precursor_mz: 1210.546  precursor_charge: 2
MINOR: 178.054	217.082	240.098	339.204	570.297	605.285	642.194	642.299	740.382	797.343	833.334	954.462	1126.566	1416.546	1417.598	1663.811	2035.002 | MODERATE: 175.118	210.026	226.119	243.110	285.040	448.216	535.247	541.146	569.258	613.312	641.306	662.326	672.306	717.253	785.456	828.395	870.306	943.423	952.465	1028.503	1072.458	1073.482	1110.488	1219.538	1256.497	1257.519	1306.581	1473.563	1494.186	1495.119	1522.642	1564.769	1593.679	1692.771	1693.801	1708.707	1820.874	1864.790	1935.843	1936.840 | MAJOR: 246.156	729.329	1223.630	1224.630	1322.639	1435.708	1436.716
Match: LLEQ(+0.98)AGVDASESFEDVGHSSDAR (good, 95%)
Chemical formula: C100H154N28O42
Calculated monoisotopic mass: 2419.0775 Da
Species: Homo sapiens
Precursor neutral mass: 2419.077 Da
Stretches of unproven order: L1-Q4, G6-V7, S10-S12, S20-D21
Fragment assignments: 175.118 y1, 246.156 y2, 448.216 y4, 535.247 y5, 672.306 y6, 729.329 y7, 797.343 y15^2, 828.395 y8, 943.423 y9, 1072.458 y10, 1219.538 y11, 1417.598 y13-H2O, 1522.642 y14, 1593.679 y15, 1708.707 y16, 1864.790 y18, 1935.843 y19, 1936.840 y19 iso1

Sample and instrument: Species sampled: Homo sapiens. Sample conditions: material: lung tissue; clinical group: adjacent non-malignant lung tissue; method: nanoLC-MS/MS, Q Exactive Plus, data-dependent, label-free. Acquired with HCD fragmentation.